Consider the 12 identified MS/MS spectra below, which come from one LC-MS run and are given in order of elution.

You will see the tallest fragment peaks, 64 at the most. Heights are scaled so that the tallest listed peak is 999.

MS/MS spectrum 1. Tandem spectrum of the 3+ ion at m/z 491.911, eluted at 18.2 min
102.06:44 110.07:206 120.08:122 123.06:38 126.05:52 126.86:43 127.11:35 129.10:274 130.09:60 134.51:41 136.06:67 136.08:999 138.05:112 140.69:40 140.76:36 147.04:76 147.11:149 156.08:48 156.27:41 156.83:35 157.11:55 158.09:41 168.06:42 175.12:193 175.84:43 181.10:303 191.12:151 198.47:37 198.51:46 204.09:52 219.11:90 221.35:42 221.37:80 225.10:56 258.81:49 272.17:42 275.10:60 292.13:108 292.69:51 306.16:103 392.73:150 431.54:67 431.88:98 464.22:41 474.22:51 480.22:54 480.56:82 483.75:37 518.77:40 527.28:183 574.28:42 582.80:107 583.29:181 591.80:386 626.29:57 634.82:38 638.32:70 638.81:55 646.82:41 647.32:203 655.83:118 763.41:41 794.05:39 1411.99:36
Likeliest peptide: YQEGPDAERRPR 0.99
Matched intensity: 47%
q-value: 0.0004
Protein: G-protein-signaling modulator 1 (GPSM1, Q86YR5)
Neutral mass: 1472.711 Da
Annotated peaks:
  102.06 Imm-E
  136.08 Imm-Y
  157.11 y1-H2O
  158.09 y1-NH3
  175.12 y1
  272.17 y2
  275.10 b2-NH3
  292.13 b2
  292.69 y4++
  392.73 y6++
  518.77 y9-NH3++
  527.28 y9++
  582.80 y10-H2O++
  583.29 y10-NH3++
  591.80 y10++
  646.82 y11-H2O++
  647.32 y11-NH3++
  655.83 y11++

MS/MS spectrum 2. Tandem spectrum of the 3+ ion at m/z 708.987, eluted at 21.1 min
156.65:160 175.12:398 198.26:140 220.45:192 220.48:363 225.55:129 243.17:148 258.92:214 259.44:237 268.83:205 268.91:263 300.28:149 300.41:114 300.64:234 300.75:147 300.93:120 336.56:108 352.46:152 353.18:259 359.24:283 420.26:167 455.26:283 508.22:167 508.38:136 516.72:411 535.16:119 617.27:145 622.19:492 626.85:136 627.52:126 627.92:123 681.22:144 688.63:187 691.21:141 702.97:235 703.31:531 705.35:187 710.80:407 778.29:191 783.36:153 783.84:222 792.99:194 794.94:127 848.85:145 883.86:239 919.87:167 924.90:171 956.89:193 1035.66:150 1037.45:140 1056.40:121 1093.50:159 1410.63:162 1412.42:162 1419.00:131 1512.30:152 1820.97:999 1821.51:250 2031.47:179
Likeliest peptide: NSSRDSGRGDSVSDSGSDALR 0.90
Matched intensity: 26%
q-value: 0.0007
Protein: Programmed cell death protein 4 (PDCD4, Q53EL6)
Neutral mass: 2123.939 Da
Annotated peaks:
  175.12 y1
  353.18 y7++
  359.24 y3
  516.72 b10++
  702.97 precursor-H2O+++
  703.31 precursor-NH3+++
  705.35 y7
  710.80 b14++
  783.36 y16++
  883.86 b18++
  1093.50 y11

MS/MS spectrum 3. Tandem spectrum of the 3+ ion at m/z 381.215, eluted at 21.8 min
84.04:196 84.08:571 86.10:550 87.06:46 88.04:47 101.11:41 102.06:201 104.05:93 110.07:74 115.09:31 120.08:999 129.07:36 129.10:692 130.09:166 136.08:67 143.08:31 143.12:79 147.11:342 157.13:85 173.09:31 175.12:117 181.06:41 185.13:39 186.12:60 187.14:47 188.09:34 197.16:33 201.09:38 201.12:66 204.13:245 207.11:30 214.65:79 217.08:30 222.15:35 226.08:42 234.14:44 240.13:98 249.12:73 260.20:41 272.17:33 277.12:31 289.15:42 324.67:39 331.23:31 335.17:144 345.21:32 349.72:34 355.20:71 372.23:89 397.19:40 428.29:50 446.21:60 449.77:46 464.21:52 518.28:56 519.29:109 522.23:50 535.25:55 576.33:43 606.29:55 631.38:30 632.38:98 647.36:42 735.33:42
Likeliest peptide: ENTVRNPALK 0.99
Matched intensity: 45%
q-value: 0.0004
Protein: FAD synthase (FLAD1, Q8NFF5)
Neutral mass: 1140.623 Da
Annotated peaks:
  84.04 Imm-E-H2O
  84.08 Imm-K-NH3
  86.10 Imm-L/I
  87.06 Imm-N
  101.11 Imm-K
  102.06 a1
  129.10 y1-H2O
  130.09 y1-NH3
  147.11 y1
  214.65 y4++
  226.08 b2-H2O
  260.20 y2
  331.23 y3
  349.72 y6++
  428.29 y4
  449.77 y8++
Probable second peptide in the scan: FEKEAAEMGK, charge 3, m/z 380.52; its peaks: y2 204.13, b2 277.12, y3 335.17, y4 464.21, y5 535.25, y6 606.29, y7 735.33

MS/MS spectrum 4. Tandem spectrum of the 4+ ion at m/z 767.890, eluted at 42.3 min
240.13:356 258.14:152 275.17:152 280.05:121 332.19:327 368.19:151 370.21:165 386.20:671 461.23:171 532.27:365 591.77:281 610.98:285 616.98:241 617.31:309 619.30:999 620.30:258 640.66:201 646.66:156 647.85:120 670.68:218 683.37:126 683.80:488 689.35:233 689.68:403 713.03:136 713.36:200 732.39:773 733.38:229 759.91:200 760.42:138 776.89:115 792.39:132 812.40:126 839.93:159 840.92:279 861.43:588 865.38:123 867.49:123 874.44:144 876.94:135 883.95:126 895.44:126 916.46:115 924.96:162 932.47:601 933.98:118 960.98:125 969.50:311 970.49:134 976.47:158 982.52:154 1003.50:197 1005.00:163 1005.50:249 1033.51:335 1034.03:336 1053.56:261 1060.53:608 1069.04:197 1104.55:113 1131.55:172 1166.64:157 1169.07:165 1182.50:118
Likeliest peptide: EKQPPPPAHRGPADSLSTAAGAAELSAEGAGK 0.99
Matched intensity: 61%
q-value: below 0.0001
Protein: Interferon regulatory factor 2-binding protein 2 (IRF2BP2, Q7Z5L9)
Neutral mass: 3067.531 Da
Annotated peaks:
  240.13 b2-H2O
  258.14 b2
  275.17 y3
  332.19 y4
  368.19 b3-H2O
  386.20 b3
  461.23 y5
  532.27 y6
  619.30 y7
  646.66 b19+++
  689.35 b21+++
  689.68 b21+++ isotope
  713.03 b22+++
  732.39 y8
  839.93 b16++
  861.43 y9
  874.44 b17-H2O++
  924.96 b18-H2O++
  932.47 y10
  933.98 b18++
  960.98 b19-NH3++
  969.50 b19++
  982.52 b9
  1003.50 y11
  1005.00 b20++
  1005.50 b20++ isotope
  1033.51 b21++
  1060.53 y12
  1069.04 b22++
  1104.55 b23++
  1131.55 y13
  1169.07 b24++

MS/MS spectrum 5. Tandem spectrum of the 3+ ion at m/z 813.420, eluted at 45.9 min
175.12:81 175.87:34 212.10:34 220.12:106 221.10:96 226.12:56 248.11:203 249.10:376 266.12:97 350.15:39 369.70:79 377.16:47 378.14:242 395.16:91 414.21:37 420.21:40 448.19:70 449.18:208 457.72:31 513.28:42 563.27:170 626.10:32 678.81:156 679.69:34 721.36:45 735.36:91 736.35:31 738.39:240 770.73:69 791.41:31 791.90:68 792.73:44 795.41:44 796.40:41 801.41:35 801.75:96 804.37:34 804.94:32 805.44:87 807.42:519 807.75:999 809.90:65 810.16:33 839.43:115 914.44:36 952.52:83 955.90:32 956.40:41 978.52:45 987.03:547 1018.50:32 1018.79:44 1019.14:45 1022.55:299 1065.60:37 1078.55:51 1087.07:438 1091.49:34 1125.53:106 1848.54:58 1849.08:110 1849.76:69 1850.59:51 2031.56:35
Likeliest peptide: QHEAPSNRPLNELLTPQGPSPR 0.90
Matched intensity: 76%
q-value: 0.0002
Protein: Serine/threonine-protein kinase A-Raf (ARAF, P10398)
Neutral mass: 2437.238 Da
Annotated peaks:
  175.12 y1
  220.12 y4-NH3++
  226.12 int PQ
  248.11 b2-H2O
  249.10 b2-NH3
  266.12 b2
  369.70 y7++
  377.16 b3-H2O
  378.14 b3-NH3
  395.16 b3
  448.19 b4-H2O
  449.18 b4-NH3
  513.28 y5
  678.81 b12-NH3++
  721.36 y7-NH3
  735.36 b13-NH3++
  738.39 y7
  770.73 y21+++
  791.41 b14-H2O++
  791.90 b14-NH3++
  807.42 precursor-H2O+++
  807.75 precursor-NH3+++
  839.43 y8
  952.52 y9
  978.52 y18-NH3++
  987.03 y18++
  1022.55 y19++
  1065.60 y10
  1078.55 y20-NH3++
  1087.07 y20++

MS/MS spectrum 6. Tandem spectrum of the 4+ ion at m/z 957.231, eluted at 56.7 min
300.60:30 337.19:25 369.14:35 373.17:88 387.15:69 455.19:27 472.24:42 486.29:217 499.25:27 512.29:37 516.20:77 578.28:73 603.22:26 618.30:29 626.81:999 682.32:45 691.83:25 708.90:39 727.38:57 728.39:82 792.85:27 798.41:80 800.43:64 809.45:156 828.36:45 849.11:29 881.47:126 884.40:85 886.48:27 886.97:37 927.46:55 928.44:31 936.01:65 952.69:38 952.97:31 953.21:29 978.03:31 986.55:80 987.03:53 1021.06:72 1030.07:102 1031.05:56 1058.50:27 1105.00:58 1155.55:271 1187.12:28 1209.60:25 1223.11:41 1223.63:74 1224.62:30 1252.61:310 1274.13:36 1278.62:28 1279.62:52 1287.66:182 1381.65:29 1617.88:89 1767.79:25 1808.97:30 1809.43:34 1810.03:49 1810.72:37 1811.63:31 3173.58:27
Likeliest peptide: NSPVTKTPPRDLPTIPGVTSPSSDEPPMEASQSHLR 0.90
Matched intensity: 71%
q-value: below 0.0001
Protein: Eukaryotic translation initiation factor 4E-binding protein 1 (EIF4EBP1, Q13541)
Neutral mass: 3824.895 Da
Annotated peaks:
  373.17 int TSPS
  387.15 int PSSD
  455.19 int EPPM
  499.25 b5
  512.29 y4
  578.28 y10++
  618.30 y11-NH3++
  626.81 y11++
  682.32 y12-H2O++
  727.38 y6
  728.39 b7
  798.41 y7
  800.43 b15-H2O++
  809.45 b15++
  884.40 y16++
  886.48 b17++
  886.97 b17++ isotope
  927.46 y8
  936.01 b18++
  952.97 precursor-NH3++++
  978.03 b19-NH3++
  986.55 b19++
  1021.06 b20-H2O++
  1030.07 b20++
  1058.50 y9
  1105.00 y21++
  1155.55 y10
  1223.11 b24++
  1252.61 y11
  1287.66 b25++
  1381.65 y12
  1617.88 b15
  1767.79 y16

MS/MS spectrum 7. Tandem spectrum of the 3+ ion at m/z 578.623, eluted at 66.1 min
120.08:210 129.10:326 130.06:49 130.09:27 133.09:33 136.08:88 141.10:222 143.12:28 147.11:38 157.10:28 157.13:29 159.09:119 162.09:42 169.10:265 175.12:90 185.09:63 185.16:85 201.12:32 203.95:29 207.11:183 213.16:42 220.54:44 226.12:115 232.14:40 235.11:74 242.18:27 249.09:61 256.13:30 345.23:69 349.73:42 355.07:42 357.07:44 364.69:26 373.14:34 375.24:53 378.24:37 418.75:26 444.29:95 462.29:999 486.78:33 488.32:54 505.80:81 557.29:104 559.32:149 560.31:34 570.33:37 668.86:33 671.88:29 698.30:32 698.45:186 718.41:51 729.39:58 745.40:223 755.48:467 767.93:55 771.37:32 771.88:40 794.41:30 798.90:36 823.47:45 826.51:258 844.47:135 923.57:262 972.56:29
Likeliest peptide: M[Oxidation]EDEQLKVWDVIGR 0.99
Matched intensity: 21%
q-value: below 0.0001
Protein: Copper chaperone for superoxide dismutase (CCS, O14618)
Neutral mass: 1732.847 Da
Annotated peaks:
  159.09 Imm-W
  175.12 y1
  232.14 y2
  249.09 a2
  345.23 y3
  364.69 y6-NH3++
  444.29 y4
  486.78 y8++
  557.29 precursor-CH4SO+++
  559.32 y5
  671.88 y11++
  698.30 b6-CH4SO
  729.39 y12++
  745.40 y6
  771.37 b13-H2O++
  771.88 b13-H2O++ isotope
  844.47 y7
  972.56 y8
Probable second peptide in the scan: FSPAGPILSIR, charge 2, m/z 579.34; its peaks: b2 235.11, y4 488.32, y6 698.45, y7 755.48, y8 826.51, y9 923.57

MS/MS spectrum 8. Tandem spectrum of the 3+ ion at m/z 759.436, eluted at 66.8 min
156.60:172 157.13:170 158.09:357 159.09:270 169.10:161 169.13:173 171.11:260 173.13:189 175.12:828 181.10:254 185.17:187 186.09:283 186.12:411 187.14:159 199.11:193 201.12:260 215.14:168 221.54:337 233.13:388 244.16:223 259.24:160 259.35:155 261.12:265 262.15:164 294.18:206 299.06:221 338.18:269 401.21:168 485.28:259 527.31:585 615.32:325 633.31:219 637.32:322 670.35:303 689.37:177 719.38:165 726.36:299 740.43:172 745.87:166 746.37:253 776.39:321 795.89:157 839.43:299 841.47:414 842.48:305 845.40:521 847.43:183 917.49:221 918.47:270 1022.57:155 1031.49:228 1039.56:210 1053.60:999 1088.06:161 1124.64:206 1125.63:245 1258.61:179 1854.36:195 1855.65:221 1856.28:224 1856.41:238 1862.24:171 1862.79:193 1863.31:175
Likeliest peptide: NVKDGLITPTIAPNGAQVLQVK 0.90
Matched intensity: 19%
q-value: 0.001
Protein: Retrotransposon-derived protein PEG10 (PEG10, Q86TG7)
Neutral mass: 2275.286 Da
Annotated peaks:
  186.12 a2
  244.16 y4++
  527.31 y10++
  740.43 b7
  841.47 b8
  1039.56 b10
  1053.60 y10
  1124.64 y11

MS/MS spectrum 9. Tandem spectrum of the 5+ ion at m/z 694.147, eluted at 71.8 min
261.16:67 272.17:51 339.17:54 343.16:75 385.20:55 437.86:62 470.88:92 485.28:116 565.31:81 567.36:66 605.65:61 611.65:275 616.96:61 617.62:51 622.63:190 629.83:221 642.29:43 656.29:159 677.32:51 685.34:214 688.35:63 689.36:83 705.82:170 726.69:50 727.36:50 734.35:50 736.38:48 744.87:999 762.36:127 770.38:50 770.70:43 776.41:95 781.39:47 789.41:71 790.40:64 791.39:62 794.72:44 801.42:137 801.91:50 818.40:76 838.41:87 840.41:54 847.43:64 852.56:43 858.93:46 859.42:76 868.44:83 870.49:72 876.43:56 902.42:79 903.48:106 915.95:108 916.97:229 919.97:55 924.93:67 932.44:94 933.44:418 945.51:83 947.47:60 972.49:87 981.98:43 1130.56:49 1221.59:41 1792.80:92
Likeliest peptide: KGEREEMQDAHVILNDITEECRPPSSLITR 0.90
Matched intensity: 50%
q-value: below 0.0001
Protein: Integrin-linked kinase-associated serine/threonine phosphatase 2C (ILKAP, Q9H0C8)
Neutral mass: 3465.699 Da
Annotated peaks:
  343.16 int LND
  385.20 int PSSL
  437.86 b11+++
  470.88 b12+++
  565.31 y10++
  622.63 b16+++
  629.83 y11++
  656.29 b11++
  685.34 y12-H2O++
  705.82 b12++
  744.87 y13++
  762.36 b13++
  801.42 y14++
  858.93 y15++
  915.95 y16++
  924.93 b16-NH3++
  933.44 b16++
  972.49 y17++

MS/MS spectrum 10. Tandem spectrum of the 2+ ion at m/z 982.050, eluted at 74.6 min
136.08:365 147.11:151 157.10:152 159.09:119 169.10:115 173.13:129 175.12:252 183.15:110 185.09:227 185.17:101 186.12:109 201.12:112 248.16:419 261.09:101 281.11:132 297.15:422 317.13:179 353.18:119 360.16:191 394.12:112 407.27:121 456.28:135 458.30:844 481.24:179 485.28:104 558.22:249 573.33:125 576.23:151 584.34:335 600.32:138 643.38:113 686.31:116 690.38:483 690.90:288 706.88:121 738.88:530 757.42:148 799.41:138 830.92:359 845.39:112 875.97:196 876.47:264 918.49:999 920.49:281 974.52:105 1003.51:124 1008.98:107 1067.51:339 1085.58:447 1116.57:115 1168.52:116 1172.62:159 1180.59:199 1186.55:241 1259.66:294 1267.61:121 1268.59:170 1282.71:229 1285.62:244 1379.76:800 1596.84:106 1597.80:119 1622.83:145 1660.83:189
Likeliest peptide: VLKDQPPNSVEGLLNALR 0.90
Matched intensity: 20%
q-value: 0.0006
Protein: CYFIP-related Rac1 interactor B (CYRIB, Q9NUQ9)
Neutral mass: 1962.085 Da
Annotated peaks:
  175.12 y1
  185.17 a2
  456.28 b4
  584.34 b5
  690.38 y13++
  875.97 y16++
  876.47 y16++ isotope
  1282.71 y12
  1379.76 y13
  1622.83 y15
Probable second peptide in the scan: MGQLGLGNQTDAVPSPAQIM[Oxidation]YNGQPITK, charge 3, m/z 982.49; its peaks: y1 147.11, y2 248.16, b3 317.13, y4 458.30, b6 600.32, y6 643.38, y7 757.42, y8 920.49, y9 1067.51, b12 1186.55, b13 1285.62, y15 1660.83

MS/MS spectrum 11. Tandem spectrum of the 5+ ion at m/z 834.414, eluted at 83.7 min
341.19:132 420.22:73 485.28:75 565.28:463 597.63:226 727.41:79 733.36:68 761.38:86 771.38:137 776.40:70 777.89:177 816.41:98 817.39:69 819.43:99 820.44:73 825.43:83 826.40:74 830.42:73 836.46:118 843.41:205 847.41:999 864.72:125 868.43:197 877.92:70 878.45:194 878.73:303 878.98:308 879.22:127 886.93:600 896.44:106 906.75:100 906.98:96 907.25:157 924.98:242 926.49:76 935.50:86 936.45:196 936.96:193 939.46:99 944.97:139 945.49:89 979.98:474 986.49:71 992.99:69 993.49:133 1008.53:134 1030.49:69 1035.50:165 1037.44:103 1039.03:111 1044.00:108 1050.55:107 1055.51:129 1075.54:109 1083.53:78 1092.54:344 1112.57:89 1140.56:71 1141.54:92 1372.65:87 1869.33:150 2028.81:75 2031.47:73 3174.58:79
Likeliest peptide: DLFDM[Oxidation]KPFEDALRVPPPPQSVSMAEQLRGEPWFHGK 0.90
Matched intensity: 49%
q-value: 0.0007
Protein: SHC-transforming protein 1 (SHC1, P29353)
Neutral mass: 4167.034 Da
Annotated peaks:
  341.19 y3
  565.28 b14+++
  597.63 b15+++
  733.36 y12-H2O++
  771.38 y6
  777.89 y13++
  843.41 y14++
  847.41 b14++
  877.92 y15-H2O++
  886.93 y15++
  936.45 y16++
  939.46 y8-H2O
  979.98 y17++
  992.99 b17++
  993.49 b17++ isotope
  1035.50 y18-NH3++
  1044.00 y18++
  1083.53 y19-H2O++
  1092.54 y19++
  1140.56 b20-NH3++

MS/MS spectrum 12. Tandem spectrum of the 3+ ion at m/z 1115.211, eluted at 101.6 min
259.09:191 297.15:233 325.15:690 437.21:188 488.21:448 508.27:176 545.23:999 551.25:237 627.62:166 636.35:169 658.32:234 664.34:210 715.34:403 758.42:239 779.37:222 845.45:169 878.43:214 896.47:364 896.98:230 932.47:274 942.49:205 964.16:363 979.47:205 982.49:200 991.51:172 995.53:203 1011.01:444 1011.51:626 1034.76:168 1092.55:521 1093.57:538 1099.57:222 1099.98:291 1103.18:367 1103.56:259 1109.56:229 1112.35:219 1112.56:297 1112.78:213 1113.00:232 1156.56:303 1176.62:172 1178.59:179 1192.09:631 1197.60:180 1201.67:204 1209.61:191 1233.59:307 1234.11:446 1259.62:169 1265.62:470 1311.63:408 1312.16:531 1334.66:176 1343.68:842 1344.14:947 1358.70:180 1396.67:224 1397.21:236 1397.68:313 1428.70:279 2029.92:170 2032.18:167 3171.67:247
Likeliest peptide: [Gln->pyro-Glu]-QAAAYGLGVM[Oxidation]AQYGGDNYRPFCTEALPLLVR 0.90
Matched intensity: 40%
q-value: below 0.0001
Protein: Importin-5 (IPO5, O00410)
Neutral mass: 3342.611 Da
Annotated peaks:
  297.15 a4
  325.15 b4
  488.21 b5
  545.23 b6
  658.32 b7
  715.34 b8
  896.47 y15++
  982.49 y17++
  1011.01 y18++
  1011.51 y18++ isotope
  1092.55 y19++
  1109.56 precursor-NH3+++
  1156.56 y20++
  1192.09 y21++
  1265.62 y22++
  1334.66 y24-H2O++
  1343.68 y24++
  1428.70 y26++

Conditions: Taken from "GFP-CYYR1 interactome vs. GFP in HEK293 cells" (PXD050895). Organism: Homo sapiens. Sample conditions: strain: HEK293; material: cell lysate; extract: GFP-Trap affinity pull-down. Digestion of the proteins employed trypsin. The fragmentation method was HCD, and the measurements were made on Q Exactive HF-X.